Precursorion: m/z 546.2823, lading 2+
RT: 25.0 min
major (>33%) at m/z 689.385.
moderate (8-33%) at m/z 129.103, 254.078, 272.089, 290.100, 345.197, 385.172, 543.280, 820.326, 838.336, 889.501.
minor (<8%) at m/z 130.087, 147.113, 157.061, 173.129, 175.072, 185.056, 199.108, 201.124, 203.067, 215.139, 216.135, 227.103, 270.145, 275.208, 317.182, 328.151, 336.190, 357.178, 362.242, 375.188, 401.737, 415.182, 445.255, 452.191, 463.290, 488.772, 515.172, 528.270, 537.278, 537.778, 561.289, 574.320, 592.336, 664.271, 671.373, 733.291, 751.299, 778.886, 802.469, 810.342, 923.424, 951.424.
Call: DSSLPETSKK
Certainty: almost certain
Formula: C45H78N12O19 | Theoretical neutral mass: 1090.5506 Da | Precursor mass error: -0.5 ppm | Share of listed intensity explained: 78% | Backbone bonds with an ion: 9 of 9 | Order taken from the database: none
Annotated peaks:
y1-H2O+	129.103
y1-NH3+	130.087
y1+	147.113
int SL-CO	173.129
a2+	175.072
b2-H2O+	185.056
int PE-CO	199.108
int SL	201.124
b2+	203.067
int SK	216.135
int PE	227.103
b3-H2O+	272.089
y2+	275.208
b3+	290.100
int TSK	317.182
int PET	328.151
y6-H2O++	336.190
y6++	345.197
y3+	362.242
b4-H2O+	385.172
y7++	401.737
int PETS	415.182
y8++	445.255
y4+	463.290
y9++	488.772
p-H2O++	537.278
p-H2O++ isotope	537.778
int PETSK	543.280
y5-H2O+	574.320
y5+	592.336
y6-H2O+	671.373
y6+	689.385
y7+	802.469
y8+	889.501

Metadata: Species sampled: Homo sapiens. Fragmentation = HCD.